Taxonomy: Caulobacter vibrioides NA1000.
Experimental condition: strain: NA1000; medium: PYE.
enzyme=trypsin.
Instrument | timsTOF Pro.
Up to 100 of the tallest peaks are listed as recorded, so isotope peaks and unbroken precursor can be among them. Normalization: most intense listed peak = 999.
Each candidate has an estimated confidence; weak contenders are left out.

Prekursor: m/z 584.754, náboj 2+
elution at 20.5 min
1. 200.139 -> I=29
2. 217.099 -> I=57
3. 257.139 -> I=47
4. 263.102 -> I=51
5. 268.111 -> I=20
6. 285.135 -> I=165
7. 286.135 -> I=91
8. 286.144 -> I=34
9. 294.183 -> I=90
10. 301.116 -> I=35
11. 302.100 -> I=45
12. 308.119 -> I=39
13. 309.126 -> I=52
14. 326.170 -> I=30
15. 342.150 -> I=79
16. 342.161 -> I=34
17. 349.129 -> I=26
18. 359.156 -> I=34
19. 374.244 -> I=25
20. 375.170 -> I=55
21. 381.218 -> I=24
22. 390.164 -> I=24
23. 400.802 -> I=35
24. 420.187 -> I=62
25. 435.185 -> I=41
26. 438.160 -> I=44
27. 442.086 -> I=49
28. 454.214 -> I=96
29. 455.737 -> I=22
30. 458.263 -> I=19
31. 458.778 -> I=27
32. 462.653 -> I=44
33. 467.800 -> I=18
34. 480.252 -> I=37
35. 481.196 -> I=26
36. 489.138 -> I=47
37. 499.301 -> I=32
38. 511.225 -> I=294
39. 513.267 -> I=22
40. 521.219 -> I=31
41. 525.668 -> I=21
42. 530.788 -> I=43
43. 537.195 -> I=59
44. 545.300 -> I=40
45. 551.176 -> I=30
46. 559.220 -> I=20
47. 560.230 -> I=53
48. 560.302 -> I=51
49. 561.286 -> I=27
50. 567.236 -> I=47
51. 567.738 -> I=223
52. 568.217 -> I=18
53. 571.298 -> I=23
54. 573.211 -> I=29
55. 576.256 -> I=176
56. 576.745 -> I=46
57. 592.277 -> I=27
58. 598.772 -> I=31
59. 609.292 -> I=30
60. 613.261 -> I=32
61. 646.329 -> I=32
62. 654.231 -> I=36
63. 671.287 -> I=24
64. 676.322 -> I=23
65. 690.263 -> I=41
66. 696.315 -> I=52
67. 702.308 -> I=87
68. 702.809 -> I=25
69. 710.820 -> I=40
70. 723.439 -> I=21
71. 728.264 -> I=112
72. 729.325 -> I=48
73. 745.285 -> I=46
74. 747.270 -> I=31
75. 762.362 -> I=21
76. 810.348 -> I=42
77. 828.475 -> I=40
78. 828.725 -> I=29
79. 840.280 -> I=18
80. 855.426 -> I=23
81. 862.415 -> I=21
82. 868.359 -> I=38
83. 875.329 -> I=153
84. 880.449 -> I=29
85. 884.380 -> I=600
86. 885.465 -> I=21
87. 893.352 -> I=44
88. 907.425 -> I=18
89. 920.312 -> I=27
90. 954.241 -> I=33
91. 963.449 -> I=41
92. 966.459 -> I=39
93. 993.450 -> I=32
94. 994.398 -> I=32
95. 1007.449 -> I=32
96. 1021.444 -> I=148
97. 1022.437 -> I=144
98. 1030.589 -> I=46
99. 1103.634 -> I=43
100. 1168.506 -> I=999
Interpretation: FHGMSEADFK (99%)
Mods: none
Elemental formula: C52H73N13O16S
Monoisotopic mass: 1167.5019 Da
Explained intensity: 46%
Protein: Ubiquinol oxidase subunit 2 (qoxA, A0A0H3C994)
Precursor neutral mass: 1167.493 Da
Fragment annotation:
294.183 y2
480.252 y4
609.292 y5
696.315 y6
884.380 y8
1021.444 y9
511.225 y9(2+)
285.135 b2
342.161 b3
560.230 b5
875.329 b8
810.348 y7-17
257.139 a2
576.256 parent-17(2+)
1168.506 parent